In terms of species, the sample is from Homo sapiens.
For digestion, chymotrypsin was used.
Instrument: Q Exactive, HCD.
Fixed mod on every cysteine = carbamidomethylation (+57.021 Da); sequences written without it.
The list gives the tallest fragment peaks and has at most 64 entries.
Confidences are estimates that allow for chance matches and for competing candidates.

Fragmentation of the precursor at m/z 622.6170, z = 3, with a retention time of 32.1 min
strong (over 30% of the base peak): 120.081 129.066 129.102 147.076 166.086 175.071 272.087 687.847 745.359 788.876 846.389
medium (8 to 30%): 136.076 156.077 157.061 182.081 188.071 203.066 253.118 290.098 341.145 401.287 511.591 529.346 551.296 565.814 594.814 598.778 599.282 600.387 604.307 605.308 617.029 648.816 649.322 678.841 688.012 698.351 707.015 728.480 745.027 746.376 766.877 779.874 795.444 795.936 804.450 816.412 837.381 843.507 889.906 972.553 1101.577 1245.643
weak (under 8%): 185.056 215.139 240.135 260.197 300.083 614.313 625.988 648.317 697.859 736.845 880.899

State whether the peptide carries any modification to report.
No.

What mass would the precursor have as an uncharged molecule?
1864.829 Da, from (m/z − 1.00728) × 3.

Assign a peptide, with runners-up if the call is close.
  SSDSDEGSEEDKAQRLL	secure

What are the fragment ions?
401.29	y3+
529.35	y4+
600.39	y5+
728.48	y6+
843.51	y7+
972.55	y8+
551.30	y9++
594.81	y10++
1245.64	y11+
687.85	y12++
745.36	y13++
788.88	y14++
846.39	y15++
889.91	y16++
175.07	b2+
290.10	b3+
678.84	y12-H2O++
736.85	y13-NH3++
779.87	y14-H2O++
837.38	y15-H2O++
880.90	y16-H2O++
157.06	b2-H2O+
272.09	b3-H2O+
147.08	a2+
185.06	int SD-H2O
203.07	int SD

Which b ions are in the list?
b2 and b3.